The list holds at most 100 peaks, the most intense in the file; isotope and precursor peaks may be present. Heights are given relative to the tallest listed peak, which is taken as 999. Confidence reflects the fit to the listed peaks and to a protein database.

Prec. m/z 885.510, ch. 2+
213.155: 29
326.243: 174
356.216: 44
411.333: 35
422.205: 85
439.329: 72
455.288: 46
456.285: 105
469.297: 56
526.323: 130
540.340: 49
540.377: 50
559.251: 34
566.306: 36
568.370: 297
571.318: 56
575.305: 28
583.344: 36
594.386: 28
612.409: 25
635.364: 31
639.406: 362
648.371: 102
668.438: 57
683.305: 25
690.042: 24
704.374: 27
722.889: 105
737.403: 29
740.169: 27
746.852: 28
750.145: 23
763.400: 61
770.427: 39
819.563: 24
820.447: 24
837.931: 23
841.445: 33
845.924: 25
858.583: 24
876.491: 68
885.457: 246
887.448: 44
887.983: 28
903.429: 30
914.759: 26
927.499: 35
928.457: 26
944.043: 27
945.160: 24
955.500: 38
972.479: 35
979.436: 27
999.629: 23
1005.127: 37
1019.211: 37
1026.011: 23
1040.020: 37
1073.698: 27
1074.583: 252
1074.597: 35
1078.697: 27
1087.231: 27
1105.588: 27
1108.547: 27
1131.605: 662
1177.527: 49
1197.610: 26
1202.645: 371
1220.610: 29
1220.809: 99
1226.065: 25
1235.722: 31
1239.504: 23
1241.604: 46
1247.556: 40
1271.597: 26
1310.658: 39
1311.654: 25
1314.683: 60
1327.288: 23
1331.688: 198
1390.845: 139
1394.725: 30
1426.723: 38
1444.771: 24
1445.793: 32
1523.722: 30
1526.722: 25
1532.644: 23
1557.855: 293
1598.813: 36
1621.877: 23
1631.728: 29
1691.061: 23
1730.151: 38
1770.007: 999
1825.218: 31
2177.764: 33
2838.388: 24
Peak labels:
y4	422.205
y6 +LL	648.371
y7 +D	763.400
y9 +PK(+86.04)	1074.583
y10 +G	1131.605
y10^2+	566.306
y11 +A	1202.645
y12 +E	1331.688
y13 +L	1444.771
y13^2+	722.889
y14 +L	1557.855
b3 +VLL	326.243
b4 +L	439.329
b5 +E	568.370
b6 +A	639.406
b11	1235.722
y14-18^2+	770.427
a4	411.333
a5	540.377
precursor-18^2+	876.491
precursor	1770.007
int(LLE)	356.216
int(LLLE)	469.297
Candidate peptides:
  VLLLEAGPK(+86.04)DLLMGSK [90%]
Formula: C80H140N18O24S
Explained intensity: 60%
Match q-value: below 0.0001
Source protein: Choline dehydrogenase, mitochondrial (Chdh, Q8BJ64)
Order not fixed by the main ion series: V1-L2, P8-K9, M13-K16

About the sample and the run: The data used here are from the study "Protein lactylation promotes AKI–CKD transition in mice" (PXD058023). Material from Mus musculus was analysed. Recorded for this sample: material: kidney. Cleavage enzyme: trypsin. The peptides were measured on timsTOF Pro. Peaks come from MaxQuant's processed lists, in which most multiply charged fragments are given as 1+.